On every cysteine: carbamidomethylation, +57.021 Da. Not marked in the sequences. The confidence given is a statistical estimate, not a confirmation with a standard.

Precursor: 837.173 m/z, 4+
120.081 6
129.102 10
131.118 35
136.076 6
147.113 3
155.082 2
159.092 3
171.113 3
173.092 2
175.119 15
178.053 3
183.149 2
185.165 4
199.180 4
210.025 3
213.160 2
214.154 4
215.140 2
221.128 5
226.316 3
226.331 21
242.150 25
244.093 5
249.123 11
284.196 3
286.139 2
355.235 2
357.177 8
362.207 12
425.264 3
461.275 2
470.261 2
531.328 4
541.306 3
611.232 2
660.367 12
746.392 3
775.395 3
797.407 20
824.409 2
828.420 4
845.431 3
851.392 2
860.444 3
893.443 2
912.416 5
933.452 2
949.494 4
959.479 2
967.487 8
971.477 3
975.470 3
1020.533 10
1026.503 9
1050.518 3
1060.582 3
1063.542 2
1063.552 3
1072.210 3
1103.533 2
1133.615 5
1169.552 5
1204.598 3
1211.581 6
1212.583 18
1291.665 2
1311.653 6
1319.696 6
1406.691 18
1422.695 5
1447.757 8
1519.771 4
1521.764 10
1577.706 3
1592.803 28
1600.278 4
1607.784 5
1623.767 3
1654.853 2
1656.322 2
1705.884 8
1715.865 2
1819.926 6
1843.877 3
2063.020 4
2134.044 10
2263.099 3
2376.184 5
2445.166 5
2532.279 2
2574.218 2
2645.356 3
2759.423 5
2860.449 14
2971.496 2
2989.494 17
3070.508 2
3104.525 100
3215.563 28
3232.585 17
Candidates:
#1 LQDETNLRLEAENNLAVYRQEADEATLAR, confident
Monoisotopic mass: 3344.6597 Da
Order not fixed by the main ion series: Y18-R19, E21-A22, A25-A28
Assigned peaks: {"136.076": "imm. Y", "155.082": "internal-AT-H2O", "171.113": "internal-AV", "173.092": "internal-AT", "175.119": "y1", "214.154": "a2", "215.140": "internal-TL", "242.150": "b2", "244.093": "internal-QD", "284.196": "internal-LAV", "357.177": "b3", "531.328": "y5", "660.367": "y6", "775.395": "y7", "828.420": "y8-H2O", "967.487": "y17²⁺", "975.470": "y9", "1103.533": "y10", "1422.695": "y12", "1521.764": "y13", "1592.803": "y14", "1607.784": "y28-H2O²⁺", "1623.767": "b14-NH3", "1705.884": "y15", "1819.926": "y16", "2063.020": "y18", "2134.044": "y19", "2263.099": "y20", "2376.184": "y21", "2532.279": "y22", "2645.356": "y23", "2759.423": "y24", "2860.449": "y25", "2971.496": "y26-H2O", "2989.494": "y26", "3104.525": "y27", "3215.563": "y28-NH3", "3232.585": "y28"}
Probably co-isolated: TFLVWINEEDHLR (2+, m/z 836.43): b2 249.123, b3 362.207, y3 425.264, b4 461.275, y7 912.416, y9 1211.581

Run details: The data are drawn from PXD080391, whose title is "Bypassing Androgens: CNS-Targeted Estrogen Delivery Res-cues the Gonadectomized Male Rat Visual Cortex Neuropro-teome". Sample from Rattus norvegicus. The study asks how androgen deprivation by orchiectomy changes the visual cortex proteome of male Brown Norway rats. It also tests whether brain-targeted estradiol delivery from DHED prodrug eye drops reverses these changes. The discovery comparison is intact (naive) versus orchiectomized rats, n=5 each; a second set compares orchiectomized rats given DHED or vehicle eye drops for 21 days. Visual cortex homogenized in 8 M urea, reduced, alkylated, trypsin digested, C18 cleanup; nanoLC on PepMap Neo C18 with Orbitrap Exploris 480, positive mode, DDA (90 min gradient) and DIA (60 min, variable 8 m/z windows). Conditions of this sample: strain: Brown Norway; material: visual cortex. Proteolysis: trypsin. Instrument: Orbitrap Exploris 480.